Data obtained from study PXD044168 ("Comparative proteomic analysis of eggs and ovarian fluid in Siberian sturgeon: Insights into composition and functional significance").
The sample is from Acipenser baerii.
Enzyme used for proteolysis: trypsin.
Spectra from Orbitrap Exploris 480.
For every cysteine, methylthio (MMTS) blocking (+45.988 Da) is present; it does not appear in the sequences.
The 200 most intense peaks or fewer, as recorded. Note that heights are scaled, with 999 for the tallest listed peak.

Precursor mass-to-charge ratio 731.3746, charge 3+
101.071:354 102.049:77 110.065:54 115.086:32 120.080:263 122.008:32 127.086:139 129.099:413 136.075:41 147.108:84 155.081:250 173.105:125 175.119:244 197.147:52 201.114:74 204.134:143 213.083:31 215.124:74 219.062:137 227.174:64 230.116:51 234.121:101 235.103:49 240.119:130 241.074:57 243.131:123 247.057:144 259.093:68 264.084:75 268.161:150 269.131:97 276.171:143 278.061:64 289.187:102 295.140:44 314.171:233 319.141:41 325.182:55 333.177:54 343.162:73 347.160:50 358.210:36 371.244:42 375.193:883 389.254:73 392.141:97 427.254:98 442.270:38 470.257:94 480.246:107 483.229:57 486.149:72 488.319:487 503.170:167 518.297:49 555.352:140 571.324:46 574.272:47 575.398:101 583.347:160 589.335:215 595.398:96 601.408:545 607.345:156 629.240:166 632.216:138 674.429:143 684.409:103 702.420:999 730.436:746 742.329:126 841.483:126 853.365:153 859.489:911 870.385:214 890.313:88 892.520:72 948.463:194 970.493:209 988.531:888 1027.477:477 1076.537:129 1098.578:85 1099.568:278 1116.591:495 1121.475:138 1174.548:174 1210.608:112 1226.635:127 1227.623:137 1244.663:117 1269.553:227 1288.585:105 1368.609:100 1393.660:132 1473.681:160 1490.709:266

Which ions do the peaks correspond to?
imm Q 101.071; imm F 120.080; y(1) 175.119; internal PC-28 219.062; internal LL 227.174; internal PC 247.057; internal EE 259.093; b(2) 276.171; internal CQ 278.061; internal LEA 314.171; y(3)-17 358.210; b(3)-18 371.244; b(3) 389.254; internal LEAL 427.254; internal KLEA 442.270; y(4) 488.319; b(4) 518.297; b(5)-18 571.324; b(5) 589.335; y(5) 601.408; internal PCQQE 632.216; b(6)-18 684.409; b(6) 702.420; y(7)-18 841.483; y(7) 859.489; b(8) 948.463; y(8) 988.531; b(9) 1076.537; y(9)-18 1098.578; y(9)-17 1099.568; y(9) 1116.591; y(10)-18 1226.635; y(10)-17 1227.623; y(10) 1244.663; y(11) 1393.660; y(12)-17 1473.681; y(12) 1490.709

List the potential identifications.
  FKLEALPCQQEEELLSLR | firm

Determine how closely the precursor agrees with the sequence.
Error +0.1 ppm vs. calculated m/z 731.3745.

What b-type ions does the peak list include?
b2, b3, b4, b5, b6, b8 and b9.

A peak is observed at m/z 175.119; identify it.
The peak at m/z 175.119 is assigned to y(1), which represents the last residue (R), charge 1+.

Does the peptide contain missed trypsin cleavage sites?
Yes, 1; the enzyme did not cut after K2.